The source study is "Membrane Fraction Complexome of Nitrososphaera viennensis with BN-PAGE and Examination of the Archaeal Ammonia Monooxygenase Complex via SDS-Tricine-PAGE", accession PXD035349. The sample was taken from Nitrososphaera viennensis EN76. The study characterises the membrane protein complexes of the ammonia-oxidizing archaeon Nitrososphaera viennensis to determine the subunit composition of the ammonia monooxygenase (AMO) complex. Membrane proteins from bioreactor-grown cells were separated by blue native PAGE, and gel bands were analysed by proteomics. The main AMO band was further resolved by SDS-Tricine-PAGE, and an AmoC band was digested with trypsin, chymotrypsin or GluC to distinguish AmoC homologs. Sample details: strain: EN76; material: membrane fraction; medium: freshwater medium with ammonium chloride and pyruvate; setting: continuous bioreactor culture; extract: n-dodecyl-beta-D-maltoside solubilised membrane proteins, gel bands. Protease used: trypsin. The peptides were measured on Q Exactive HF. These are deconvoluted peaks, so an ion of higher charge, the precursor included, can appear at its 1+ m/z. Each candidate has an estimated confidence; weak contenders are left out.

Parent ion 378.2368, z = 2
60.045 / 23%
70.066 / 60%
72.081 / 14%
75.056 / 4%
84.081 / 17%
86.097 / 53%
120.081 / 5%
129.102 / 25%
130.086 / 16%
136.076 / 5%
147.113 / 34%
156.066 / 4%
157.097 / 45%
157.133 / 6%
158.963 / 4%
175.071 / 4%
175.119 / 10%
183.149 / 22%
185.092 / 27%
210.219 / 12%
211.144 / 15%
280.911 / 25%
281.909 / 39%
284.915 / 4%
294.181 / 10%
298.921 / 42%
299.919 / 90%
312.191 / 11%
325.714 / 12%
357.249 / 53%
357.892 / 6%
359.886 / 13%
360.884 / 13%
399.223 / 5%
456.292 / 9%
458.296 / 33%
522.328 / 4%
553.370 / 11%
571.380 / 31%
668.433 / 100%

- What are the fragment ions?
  {"147.113": "y1 +K", "357.249": "y3 +PI", "458.296": "y4 +T", "571.380": "y5 +L", "668.433": "y6 +P", "185.092": "b2 +SP", "399.223": "b4 +LT", "129.102": "y1-18", "130.086": "y1-17", "553.370": "y5-18", "325.714": "y6-18^2", "60.045": "a1", "157.097": "a2", "183.149": "int(PL-28)", "211.144": "int(PL)", "294.181": "int(PLT-18)", "312.191": "int(PLT)", "522.328": "int(PLTPI)", "70.066": "Imm-P", "84.081": "Imm-K-17", "86.097": "Imm-L/I"}

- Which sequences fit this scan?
  SPLTPIK
ID confidence: 0.99

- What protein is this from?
  histidine kinase (NVIE_001570, A0A060HME2), residues 414 to 420.

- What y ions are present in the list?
  y1, y3, y4, y5 and y6.